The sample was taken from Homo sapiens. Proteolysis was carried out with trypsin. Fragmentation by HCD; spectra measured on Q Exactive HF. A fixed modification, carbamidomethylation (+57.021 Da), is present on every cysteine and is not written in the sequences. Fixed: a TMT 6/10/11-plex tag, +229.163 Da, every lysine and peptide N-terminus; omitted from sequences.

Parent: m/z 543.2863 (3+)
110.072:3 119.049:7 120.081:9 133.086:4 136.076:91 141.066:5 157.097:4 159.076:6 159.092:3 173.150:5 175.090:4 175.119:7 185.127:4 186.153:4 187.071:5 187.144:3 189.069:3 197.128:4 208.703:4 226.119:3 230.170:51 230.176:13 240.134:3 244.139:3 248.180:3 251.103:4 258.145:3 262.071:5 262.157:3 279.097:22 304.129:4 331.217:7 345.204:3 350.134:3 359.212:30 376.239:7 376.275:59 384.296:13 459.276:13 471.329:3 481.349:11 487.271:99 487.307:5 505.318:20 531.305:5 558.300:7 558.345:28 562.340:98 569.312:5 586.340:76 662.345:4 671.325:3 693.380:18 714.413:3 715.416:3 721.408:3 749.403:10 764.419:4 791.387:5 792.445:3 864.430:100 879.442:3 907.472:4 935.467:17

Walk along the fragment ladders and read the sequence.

Precursor at m/z 543.2863 and 3+, hence neutral mass 1626.837 Da.

From a start of water plus a proton (19.018), the y ions read from the C-terminal end:
y1 376.275: +357.257 = K(+229.16)
y2 505.318: +129.043 = E
y3 562.340: +57.022 = G
y4 693.380: +131.040 = M
y5 764.419: +71.039 = A
y6 879.442: +115.023 = D
What is left from the last y ion to MH+: 748.40 = an open gap

b ions in order from the N-terminus, measured from a proton (1.007):
b1 359.212: +358.205 = E with the terminal +229.16
b2 487.271: +128.059 = Q
b3 586.340: +99.069 = V
b4 749.403: +163.063 = Y
b5 864.430: +115.027 = D
b6 935.467: +71.037 = A

For the matched peptide, EQVYDAMGEK, the calculated mass is 1626.833 Da.

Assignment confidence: near certain, 99%
Labelled peaks:
- 136.076: imm Y
- 159.076: int(DA-CO)
- 187.071: int(DA)
- 189.069: int(MG)
- 230.170: intact tag
- 251.103: int(YD-CO)
- 279.097: int(YD)
- 331.217: a1+
- 350.134: int(YDA)
- 359.212: b1+
- 376.275: y1+
- 459.276: a2+
- 487.271: b2+
- 487.307: y2-H2O+
- 505.318: y2+
- 558.345: a3+
- 562.340: y3+
- 569.312: b3-NH3+
- 586.340: b3+
- 693.380: y4+
- 721.408: a4+
- 749.403: b4+
- 764.419: y5+
- 864.430: b5+
- 879.442: y6+
- 907.472: a6+
- 935.467: b6+